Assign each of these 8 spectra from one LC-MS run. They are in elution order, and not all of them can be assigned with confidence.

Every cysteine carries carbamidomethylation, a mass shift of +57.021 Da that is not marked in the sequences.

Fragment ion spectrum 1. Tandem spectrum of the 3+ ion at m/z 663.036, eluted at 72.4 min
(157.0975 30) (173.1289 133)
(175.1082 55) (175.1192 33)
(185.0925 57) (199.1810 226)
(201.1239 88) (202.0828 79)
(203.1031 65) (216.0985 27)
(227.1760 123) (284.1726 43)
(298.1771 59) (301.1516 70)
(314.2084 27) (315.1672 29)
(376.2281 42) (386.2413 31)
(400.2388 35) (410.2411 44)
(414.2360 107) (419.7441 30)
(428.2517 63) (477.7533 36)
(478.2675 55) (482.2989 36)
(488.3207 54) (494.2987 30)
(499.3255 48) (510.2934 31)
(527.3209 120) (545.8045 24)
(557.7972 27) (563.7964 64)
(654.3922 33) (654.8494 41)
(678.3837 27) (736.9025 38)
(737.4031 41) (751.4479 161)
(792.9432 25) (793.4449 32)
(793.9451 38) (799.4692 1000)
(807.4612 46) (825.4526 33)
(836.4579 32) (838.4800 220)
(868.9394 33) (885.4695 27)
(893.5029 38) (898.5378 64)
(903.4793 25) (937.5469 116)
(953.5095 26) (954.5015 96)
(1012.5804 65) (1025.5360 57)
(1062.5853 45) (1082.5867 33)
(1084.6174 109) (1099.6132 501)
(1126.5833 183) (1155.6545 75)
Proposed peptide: TTLSTGGTLAFVSPSLAVHK - 99%
Modified residues: none
Peak identities: 175.1082 (a(2)); 185.0925 (b(2)-H2O); 203.1031 (b(2)); 216.0985 (int TGG); 284.1726 (y(2)); 298.1771 (b(3)-H2O); 376.2281 (y(7)++); 419.7441 (y(8)++); 654.3922 (y(6)); 751.4479 (y(7)); 792.9432 (y(16)++); 793.4449 (y(16)++ isotope); 793.9451 (y(16)++ 2nd isotope); 836.4579 (y(17)++); 838.4800 (y(8)); 885.4695 (b(10)-H2O); 903.4793 (b(10)); 937.5469 (y(9)); 1084.6174 (y(10)); 1155.6545 (y(11))
Further peaks fit a co-eluting peptide: IISNVPVDSLIR, 2+, precursor 663.40. Ions: 175.1192 (y(1)); 227.1760 (b(2)); 314.2084 (b(3)); 428.2517 (b(4)); 488.3207 (y(4)); 527.3209 (b(5)); 799.4692 (y(7)); 898.5378 (y(8)); 1012.5804 (y(9)); 1099.6132 (y(10))

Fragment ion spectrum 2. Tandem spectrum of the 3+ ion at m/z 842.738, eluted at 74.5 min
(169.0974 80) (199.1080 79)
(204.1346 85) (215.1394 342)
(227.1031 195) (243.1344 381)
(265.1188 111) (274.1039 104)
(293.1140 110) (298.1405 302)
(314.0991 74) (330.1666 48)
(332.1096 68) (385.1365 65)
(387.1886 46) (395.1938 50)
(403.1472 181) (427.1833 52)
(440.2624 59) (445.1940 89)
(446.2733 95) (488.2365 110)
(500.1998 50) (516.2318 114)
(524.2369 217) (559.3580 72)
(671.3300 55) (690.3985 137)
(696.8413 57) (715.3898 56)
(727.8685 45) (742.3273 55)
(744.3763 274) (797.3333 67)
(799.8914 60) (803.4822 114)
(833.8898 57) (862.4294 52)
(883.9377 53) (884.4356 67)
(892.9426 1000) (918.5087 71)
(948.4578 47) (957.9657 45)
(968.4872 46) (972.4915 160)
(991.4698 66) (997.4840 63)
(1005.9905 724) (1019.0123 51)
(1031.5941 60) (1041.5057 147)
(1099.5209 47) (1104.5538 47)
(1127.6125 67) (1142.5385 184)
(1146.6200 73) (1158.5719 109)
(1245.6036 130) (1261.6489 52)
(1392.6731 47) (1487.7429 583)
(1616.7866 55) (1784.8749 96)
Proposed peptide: IESDAPEPAEPEDDLDIMLGNKK - 99%
Modified residues: none
Taxon: Cricetulus griseus
Peak identities: 169.0974 (int AP); 199.1080 (int PE-CO); 215.1394 (a(2)); 227.1031 (int PE); 243.1344 (b(2)); 274.1039 (int SDA); 298.1405 (int APE); 314.0991 (int ESD-H2O); 330.1666 (b(3)); 332.1096 (int ESD); 395.1938 (int APEP); 403.1472 (int ESDA); 427.1833 (b(4)-H2O); 445.1940 (b(4)); 446.2733 (y(4)); 488.2365 (a(5)); 516.2318 (b(5)); 524.2369 (int PEPAE); 559.3580 (y(5)); 690.3985 (y(6)); 742.3273 (b(7)); 744.3763 (y(13)++); 799.8914 (y(14)-H2O++); 803.4822 (y(7)); 883.9377 (y(16)-H2O++); 884.4356 (y(16)-NH3++); 892.9426 (y(16)++); 918.5087 (y(8)); 948.4578 (y(17)-H2O++); 997.4840 (y(18)-NH3++); 1005.9905 (y(18)++); 1031.5941 (y(9)); 1041.5057 (y(19)++); 1142.5385 (y(21)++); 1146.6200 (y(10)); 1261.6489 (y(11)); 1487.7429 (y(13)); 1616.7866 (y(14)); 1784.8749 (y(16))
Further peaks fit a co-eluting peptide: EYFSWEGAFQHVGK, 2+, precursor 842.89. Ions: 204.1346 (y(2)); 293.1140 (b(2)); 440.2624 (y(4)); 715.3898 (y(6)); 972.4915 (y(9)); 1158.5719 (y(10)); 1245.6036 (y(11)); 1392.6731 (y(12))

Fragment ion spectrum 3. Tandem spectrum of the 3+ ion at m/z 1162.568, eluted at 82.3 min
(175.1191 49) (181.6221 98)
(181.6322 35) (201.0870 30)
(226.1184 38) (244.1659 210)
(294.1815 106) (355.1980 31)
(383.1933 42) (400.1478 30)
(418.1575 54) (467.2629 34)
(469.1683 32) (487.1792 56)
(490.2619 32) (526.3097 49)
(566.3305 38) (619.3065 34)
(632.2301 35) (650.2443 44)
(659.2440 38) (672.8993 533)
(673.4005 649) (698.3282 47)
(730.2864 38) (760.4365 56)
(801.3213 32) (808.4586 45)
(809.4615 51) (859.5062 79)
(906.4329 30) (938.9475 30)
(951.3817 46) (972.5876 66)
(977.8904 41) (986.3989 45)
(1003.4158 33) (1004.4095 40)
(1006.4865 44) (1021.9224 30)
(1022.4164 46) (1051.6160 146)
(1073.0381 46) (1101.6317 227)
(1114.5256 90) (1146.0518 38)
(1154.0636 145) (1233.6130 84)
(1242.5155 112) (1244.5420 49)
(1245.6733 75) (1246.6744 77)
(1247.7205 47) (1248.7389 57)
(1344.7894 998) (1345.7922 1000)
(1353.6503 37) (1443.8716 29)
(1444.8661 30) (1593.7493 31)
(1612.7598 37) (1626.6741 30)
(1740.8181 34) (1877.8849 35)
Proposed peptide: DSNTSYTETKDPSCGQEAAVPPVPQLQVLEPK - 90%
Modified residues: only the fixed ones
Peak identities: 244.1659 (y(2)); 294.1815 (int VPP); 355.1980 (y(3)-H2O); 400.1478 (b(4)-H2O); 418.1575 (b(4)); 467.2629 (int PQLQ); 487.1792 (b(5)-H2O); 526.3097 (y(9)++); 566.3305 (int PQLQV); 650.2443 (b(6)-H2O); 659.2440 (int PSCGQE); 672.8993 (y(12)++); 673.4005 (y(12)++ isotope); 977.8904 (b(18)-NH3++); 986.3989 (b(18)++); 1021.9224 (b(19)++); 1022.4164 (b(19)++ isotope); 1051.6160 (y(9)); 1242.5155 (b(11)); 1344.7894 (y(12)); 1345.7922 (y(12) isotope); 1443.8716 (y(13)); 1444.8661 (y(13) isotope); 1612.7598 (b(30)-H2O++)

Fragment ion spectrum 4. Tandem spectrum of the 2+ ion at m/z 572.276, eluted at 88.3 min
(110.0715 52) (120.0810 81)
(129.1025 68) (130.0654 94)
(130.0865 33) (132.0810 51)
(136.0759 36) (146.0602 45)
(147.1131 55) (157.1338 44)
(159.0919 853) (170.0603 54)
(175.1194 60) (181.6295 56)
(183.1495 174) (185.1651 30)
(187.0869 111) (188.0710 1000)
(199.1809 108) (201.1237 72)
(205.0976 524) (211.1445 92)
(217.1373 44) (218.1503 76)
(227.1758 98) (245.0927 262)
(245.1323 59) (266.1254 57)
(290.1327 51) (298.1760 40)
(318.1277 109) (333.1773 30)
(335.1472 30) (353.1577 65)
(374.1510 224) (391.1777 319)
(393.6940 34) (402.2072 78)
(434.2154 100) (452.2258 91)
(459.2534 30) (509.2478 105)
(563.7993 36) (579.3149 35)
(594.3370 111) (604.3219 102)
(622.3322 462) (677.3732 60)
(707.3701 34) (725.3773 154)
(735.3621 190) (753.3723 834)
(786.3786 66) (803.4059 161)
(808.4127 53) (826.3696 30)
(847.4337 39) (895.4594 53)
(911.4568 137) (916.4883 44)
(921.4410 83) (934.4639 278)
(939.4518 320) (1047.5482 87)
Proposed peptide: unassigned

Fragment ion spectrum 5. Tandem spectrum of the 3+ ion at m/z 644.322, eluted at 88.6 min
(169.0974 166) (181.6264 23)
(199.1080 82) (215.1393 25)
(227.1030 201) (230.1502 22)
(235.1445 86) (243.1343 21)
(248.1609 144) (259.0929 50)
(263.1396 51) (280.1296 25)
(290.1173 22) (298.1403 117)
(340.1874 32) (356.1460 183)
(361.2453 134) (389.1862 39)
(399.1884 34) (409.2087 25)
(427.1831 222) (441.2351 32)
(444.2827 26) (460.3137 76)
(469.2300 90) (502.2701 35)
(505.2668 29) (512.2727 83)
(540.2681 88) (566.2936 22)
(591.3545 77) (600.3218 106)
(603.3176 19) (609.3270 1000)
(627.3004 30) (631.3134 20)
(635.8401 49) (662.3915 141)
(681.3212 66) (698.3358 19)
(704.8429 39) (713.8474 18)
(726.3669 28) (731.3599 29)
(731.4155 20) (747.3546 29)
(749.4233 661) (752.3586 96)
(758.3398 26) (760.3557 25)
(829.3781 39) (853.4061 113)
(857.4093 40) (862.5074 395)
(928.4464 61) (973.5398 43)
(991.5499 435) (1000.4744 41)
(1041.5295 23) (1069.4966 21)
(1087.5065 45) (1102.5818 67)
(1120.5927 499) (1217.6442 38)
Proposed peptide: YVLEPEISFTADNSFAK - 90%
Modified residues: none
Peak identities: 235.1445 (a(2)); 263.1396 (b(2)); 505.2668 (b(4)); 566.2936 (y(5)); 681.3212 (y(6)); 704.8429 (y(13)-H2O++); 713.8474 (y(13)++); 731.3599 (b(6)); 752.3586 (y(7)); 853.4061 (y(8)); 1000.4744 (y(9)); 1069.4966 (y(10)-H2O); 1087.5065 (y(10))

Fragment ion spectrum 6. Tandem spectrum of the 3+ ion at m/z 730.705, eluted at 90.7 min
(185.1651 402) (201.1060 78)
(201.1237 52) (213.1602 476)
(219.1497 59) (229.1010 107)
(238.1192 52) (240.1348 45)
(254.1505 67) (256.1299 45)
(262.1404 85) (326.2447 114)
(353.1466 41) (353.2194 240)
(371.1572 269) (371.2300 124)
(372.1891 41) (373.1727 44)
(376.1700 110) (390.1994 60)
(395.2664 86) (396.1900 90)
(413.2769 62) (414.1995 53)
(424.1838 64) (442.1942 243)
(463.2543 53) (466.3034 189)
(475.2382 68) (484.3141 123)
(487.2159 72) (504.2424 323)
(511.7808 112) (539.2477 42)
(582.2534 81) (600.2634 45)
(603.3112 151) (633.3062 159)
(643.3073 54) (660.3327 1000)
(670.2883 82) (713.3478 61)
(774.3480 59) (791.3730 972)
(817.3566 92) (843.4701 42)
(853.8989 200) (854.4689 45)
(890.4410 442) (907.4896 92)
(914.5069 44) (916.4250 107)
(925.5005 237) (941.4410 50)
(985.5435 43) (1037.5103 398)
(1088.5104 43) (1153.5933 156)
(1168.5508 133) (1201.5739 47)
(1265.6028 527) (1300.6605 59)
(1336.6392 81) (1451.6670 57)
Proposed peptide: VIISAPSADAPMFVMGVNQDK - 99%
Modified residues: none
Peak identities: 185.1651 (a(2)); 201.1060 (int PM-CO); 201.1237 (int IS); 213.1602 (b(2)); 229.1010 (int PM); 238.1192 (int SAP-H2O); 256.1299 (int SAP); 262.1404 (y(2)); 326.2447 (b(3)); 371.1572 (int PSAD); 372.1891 (y(3)-H2O); 373.1727 (y(3)-NH3); 376.1700 (int PMF); 390.1994 (y(3)); 395.2664 (b(4)-H2O); 396.1900 (y(7)++); 413.2769 (b(4)); 442.1942 (int PSADA); 466.3034 (b(5)-H2O); 475.2382 (int PMFV); 484.3141 (b(5)); 487.2159 (y(4)-NH3); 504.2424 (y(4)); 539.2477 (int PSADAP); 603.3112 (y(5)); 633.3062 (y(11)++); 643.3073 (y(6)-NH3); 660.3327 (y(6)); 774.3480 (y(7)-NH3); 791.3730 (y(7)); 853.8989 (y(16)++); 854.4689 (b(9)); 890.4410 (y(8)); 907.4896 (b(10)-H2O); 925.5005 (b(10)); 1037.5103 (y(9)); 1153.5933 (b(12)); 1168.5508 (y(10)); 1265.6028 (y(11)); 1300.6605 (b(13)); 1336.6392 (y(12)); 1451.6670 (y(13))

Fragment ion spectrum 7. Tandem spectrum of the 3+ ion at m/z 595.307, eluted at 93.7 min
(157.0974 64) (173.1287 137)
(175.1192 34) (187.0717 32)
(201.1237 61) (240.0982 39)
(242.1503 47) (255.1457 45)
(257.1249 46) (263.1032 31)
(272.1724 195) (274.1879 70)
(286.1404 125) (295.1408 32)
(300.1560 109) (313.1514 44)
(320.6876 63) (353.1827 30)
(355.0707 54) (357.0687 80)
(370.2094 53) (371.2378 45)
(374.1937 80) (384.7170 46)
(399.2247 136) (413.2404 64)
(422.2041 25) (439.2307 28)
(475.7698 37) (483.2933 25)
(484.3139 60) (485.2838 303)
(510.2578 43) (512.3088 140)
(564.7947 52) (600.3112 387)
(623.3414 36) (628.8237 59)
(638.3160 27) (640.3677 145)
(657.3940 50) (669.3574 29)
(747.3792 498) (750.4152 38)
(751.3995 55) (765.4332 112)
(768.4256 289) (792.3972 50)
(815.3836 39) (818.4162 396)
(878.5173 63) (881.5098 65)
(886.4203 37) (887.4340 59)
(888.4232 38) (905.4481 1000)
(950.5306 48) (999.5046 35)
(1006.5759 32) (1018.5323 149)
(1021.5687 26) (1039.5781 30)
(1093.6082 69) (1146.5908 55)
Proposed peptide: SLADVDAILAHTMGDVR - 90%
Modified residues: none
Taxon: Cricetulus griseus
Peak identities: 173.1287 (a(2)); 175.1192 (y(1)); 201.1237 (b(2)); 274.1879 (y(2)); 792.3972 (y(15)++); 815.3836 (y(7)); 886.4203 (y(8)); 999.5046 (y(9))
Further peaks fit a co-eluting peptide: VGELLQQISAFDNVPR, 3+, precursor 595.99. Ions: 157.0974 (b(2)); 272.1724 (y(2)); 286.1404 (b(3)); 371.2378 (y(3)); 399.2247 (b(4)); 485.2838 (y(4)); 512.3088 (b(5)); 600.3112 (y(5)); 640.3677 (b(6)); 747.3792 (y(6)); 768.4256 (b(7)); 818.4162 (y(7)); 881.5098 (b(8)); 905.4481 (y(8)); 1018.5323 (y(9)); 1039.5781 (b(10)); 1146.5908 (y(10))

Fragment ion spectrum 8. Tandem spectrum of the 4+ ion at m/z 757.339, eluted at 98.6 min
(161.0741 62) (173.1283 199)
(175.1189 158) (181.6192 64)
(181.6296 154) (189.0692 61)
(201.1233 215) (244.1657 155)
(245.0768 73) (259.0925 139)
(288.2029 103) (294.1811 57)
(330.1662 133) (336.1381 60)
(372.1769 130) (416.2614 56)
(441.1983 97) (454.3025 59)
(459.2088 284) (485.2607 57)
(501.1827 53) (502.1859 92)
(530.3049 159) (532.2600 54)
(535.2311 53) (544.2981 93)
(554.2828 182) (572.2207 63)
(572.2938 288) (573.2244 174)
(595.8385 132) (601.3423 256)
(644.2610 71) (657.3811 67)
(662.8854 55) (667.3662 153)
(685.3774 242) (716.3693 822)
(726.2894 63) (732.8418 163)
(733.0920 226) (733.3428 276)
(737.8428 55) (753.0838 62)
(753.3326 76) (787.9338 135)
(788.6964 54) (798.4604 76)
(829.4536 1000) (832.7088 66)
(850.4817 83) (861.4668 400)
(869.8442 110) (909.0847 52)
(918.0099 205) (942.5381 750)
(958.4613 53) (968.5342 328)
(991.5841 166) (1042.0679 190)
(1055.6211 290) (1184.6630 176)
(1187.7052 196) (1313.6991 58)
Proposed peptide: unassigned
Several fragments fit a peptide of similar m/z: SLEELLLDANQLR, 2+, precursor 757.42. Ions: 175.1189 (y(1)); 201.1233 (b(2)); 288.2029 (y(2)); 330.1662 (b(3)); 416.2614 (y(3)); 459.2088 (b(4)); 530.3049 (y(4)); 572.2938 (b(5)); 601.3423 (y(5)); 685.3774 (b(6)); 716.3693 (y(6)); 798.4604 (b(7)); 829.4536 (y(7)); 942.5381 (y(8)); 1055.6211 (y(9)); 1184.6630 (y(10)); 1313.6991 (y(11))

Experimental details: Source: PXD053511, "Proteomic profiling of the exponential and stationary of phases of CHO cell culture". The biological source of the sample is Cricetulus griseus. Recorded for this sample: strain: CHO-K1GS (non-antibody producing); material: cell pellet; medium: CD FortiCHO with 4 mM L-glutamine; treatment: cycloheximide before harvest; dose: 100 µg/ml for 5 min; time: 96 h (exponential phase). The digest was prepared with trypsin. Fragmentation by HCD; spectra measured on Orbitrap Eclipse.